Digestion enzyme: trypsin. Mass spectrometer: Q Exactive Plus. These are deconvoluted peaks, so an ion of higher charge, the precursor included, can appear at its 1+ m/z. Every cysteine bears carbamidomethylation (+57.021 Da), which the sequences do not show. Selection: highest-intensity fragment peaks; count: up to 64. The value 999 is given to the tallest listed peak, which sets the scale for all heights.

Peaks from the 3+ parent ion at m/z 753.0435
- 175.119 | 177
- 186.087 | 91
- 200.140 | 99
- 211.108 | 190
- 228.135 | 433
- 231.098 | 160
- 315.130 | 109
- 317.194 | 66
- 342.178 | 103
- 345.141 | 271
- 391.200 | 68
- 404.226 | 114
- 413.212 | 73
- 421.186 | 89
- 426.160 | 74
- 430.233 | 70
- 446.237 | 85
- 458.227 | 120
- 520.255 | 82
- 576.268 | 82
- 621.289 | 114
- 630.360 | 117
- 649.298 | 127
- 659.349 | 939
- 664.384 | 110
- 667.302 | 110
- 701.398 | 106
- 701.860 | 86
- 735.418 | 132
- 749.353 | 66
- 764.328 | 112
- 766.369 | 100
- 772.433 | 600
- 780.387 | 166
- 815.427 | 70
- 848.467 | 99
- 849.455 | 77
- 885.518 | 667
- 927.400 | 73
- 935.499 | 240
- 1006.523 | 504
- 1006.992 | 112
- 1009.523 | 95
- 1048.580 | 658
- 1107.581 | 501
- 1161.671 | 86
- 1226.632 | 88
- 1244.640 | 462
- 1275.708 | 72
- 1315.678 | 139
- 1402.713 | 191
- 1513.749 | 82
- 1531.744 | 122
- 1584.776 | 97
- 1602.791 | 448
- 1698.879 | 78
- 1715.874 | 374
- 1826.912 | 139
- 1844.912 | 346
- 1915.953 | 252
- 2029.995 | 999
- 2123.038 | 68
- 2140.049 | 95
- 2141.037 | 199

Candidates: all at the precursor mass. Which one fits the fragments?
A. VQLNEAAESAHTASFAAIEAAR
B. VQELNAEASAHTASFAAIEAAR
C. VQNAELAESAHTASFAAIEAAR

C, namely VQNAELAESAHTASFAAIEAAR. Matched b and y ions stand at 18 for A, 16 for B and 21 for C.

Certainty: 0.99
Ion assignments:
- 175.119: y1
- 317.194: y3
- 446.237: y4
- 630.360: y6
- 701.398: y7
- 848.467: y8
- 935.499: y9
- 1107.581: y11
- 1244.640: y12
- 1315.678: y13
- 1402.713: y14
- 701.860: y14 2+
- 1531.744: y15
- 1602.791: y16
- 1715.874: y17
- 1844.912: y18
- 1915.953: y19
- 2029.995: y20
- 228.135: b2
- 342.178: b3
- 413.212: b4
- 1226.632: y12-H2O
- 1513.749: y15-H2O
- 1584.776: y16-H2O
- 1826.912: y18-H2O
- 1006.992: y20-NH3 2+
- 2140.049: y21-H2O
- 2141.037: y21-NH3
- 211.108: b2-NH3
- 200.140: a2
- 186.087: internal-NA
- 315.130: internal-NAE